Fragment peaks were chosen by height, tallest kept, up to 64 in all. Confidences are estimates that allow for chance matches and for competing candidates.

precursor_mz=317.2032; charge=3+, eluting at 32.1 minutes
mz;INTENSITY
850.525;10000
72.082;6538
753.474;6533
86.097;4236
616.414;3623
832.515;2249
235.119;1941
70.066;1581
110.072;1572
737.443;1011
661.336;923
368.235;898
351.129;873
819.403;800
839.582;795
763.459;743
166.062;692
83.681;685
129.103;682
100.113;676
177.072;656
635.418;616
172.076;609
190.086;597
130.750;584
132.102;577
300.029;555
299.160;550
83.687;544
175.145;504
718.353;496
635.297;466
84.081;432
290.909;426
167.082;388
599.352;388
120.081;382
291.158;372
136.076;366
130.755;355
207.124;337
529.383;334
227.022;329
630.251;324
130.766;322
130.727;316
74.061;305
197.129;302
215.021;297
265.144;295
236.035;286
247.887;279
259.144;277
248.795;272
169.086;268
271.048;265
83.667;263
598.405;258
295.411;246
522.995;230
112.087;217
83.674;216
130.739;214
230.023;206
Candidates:
* VPHSKRLL [0.99]
Chemical formula: C43H76N14O10; Monoisotopic mass: 948.5869 Da; Precursor error: +0.9 ppm; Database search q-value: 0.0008; Protein match: Mitochondrial outer membrane protein SLC25A46 (SLC25A46, Q96AG3); Protein positions: 252-259
Peak labels: 70.066 = imm(P) | 72.082 = imm(V) | 84.081 = imm(K-NH3) | 86.097 = imm(L/I) | 110.072 = imm(H) | 112.087 = imm(R-NH3) | 132.102 = y1 | 197.129 = b2 | 207.124 = internal PH-CO | 235.119 = internal PH | 368.235 = y6-H2O^2 | 529.383 = y4 | 598.405 = y5-H2O | 616.414 = y5 | 753.474 = y6 | 832.515 = y7-H2O | 850.525 = y7

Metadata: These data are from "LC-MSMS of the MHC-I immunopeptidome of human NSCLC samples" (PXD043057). organism=Homo sapiens. Conditions of this sample: material: lung tumor tissue; clinical group: non-small cell lung carcinoma; extract: MHC class I immunoprecipitation (W6/32), eluted peptides. Sample preparation did not include digestion with a protease. The instrument in this experiment was orbitrap.